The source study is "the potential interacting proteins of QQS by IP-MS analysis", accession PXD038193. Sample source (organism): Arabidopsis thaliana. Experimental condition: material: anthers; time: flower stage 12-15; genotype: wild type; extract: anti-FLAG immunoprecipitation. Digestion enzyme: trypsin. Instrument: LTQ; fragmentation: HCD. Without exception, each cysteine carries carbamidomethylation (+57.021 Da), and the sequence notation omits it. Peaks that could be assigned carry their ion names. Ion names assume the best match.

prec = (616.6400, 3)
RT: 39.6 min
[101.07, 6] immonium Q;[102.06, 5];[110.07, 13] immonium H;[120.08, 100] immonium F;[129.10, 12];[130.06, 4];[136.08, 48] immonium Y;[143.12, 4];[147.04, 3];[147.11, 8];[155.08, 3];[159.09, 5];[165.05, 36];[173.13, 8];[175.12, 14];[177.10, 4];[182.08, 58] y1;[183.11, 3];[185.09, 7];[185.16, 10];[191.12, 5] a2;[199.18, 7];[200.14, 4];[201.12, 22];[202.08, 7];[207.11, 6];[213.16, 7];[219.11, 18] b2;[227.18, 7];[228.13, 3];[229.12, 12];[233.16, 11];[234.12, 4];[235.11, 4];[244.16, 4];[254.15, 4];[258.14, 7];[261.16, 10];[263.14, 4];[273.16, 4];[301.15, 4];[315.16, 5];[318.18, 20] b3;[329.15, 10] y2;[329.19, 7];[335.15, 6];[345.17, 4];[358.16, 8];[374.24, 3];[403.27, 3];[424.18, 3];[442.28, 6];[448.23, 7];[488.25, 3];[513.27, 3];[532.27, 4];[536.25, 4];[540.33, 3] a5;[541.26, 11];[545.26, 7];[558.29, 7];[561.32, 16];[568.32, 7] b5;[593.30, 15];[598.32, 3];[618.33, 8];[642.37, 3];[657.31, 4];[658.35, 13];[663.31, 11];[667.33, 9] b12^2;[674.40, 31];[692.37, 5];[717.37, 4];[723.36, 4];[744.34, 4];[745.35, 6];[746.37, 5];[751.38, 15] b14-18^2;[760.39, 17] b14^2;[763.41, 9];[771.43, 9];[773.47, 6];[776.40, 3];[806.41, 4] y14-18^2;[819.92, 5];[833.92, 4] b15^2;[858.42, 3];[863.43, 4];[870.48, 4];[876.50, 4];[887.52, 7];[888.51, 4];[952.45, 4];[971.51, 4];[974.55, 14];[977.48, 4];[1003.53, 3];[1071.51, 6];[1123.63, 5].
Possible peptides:
1) FAVIHGDQPRPDVSFY | 0.70
2) another sequence or form | 0.30